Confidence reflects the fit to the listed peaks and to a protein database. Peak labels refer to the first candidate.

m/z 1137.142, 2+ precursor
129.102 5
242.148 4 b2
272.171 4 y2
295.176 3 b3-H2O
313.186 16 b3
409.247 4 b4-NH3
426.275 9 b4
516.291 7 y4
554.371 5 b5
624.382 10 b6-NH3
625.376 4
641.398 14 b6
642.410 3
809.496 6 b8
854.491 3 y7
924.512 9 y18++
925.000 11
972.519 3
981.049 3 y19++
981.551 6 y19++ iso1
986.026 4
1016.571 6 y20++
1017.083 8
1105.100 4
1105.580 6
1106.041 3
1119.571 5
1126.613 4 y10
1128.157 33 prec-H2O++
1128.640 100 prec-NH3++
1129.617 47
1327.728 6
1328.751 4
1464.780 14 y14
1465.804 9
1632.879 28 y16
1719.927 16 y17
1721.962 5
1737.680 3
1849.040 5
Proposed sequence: QIAIKSPAPGALGQSPLQPFPR, probability 90%
Mods: none
Chemical formula: C104H169N29O28
Calculated monoisotopic mass: 2272.2692 Da
Share of listed intensity explained: 69%
Neutral mass: 2272.269 Da

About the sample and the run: Fragmentation | HCD. No biological sample was used; the peptides were synthesised.